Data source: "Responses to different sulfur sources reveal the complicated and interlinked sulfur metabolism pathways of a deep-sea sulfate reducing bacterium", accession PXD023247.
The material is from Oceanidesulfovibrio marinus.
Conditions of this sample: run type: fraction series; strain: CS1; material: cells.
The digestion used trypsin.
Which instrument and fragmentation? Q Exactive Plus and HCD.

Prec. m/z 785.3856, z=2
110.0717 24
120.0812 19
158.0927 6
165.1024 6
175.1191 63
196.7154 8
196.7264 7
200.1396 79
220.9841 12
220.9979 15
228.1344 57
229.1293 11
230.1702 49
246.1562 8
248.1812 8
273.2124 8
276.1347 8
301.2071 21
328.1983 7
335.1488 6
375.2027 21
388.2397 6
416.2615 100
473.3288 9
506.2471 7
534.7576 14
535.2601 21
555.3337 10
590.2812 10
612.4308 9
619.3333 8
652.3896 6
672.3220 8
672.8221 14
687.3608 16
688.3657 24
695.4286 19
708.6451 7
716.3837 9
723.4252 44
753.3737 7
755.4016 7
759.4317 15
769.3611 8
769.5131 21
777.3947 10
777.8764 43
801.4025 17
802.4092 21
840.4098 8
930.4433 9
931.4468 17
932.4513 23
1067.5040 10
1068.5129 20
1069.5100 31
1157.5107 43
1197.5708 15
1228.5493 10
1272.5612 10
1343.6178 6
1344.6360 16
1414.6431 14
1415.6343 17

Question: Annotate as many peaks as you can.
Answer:
y1 +R: 175.12
y2 +C[Carbamidomethyl]: 335.15
y6: 687.36
y7 +N: 801.40
y8 +E: 930.44
y9 +H: 1067.50
b2 +NI: 228.13
b3 +F: 375.20
b6 +QHE: 769.36
y1-NH3: 158.09
a2: 200.14
H immonium: 110.07
F immonium: 120.08

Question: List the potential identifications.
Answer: NIFQHENPAALC[Carbamidomethyl]R (high, 99%)

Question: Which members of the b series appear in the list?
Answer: b2, b3 and b6.

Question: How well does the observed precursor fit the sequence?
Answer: m/z calculated: 785.3832. Resulting error: +3.1 ppm.

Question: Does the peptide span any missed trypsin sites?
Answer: None present.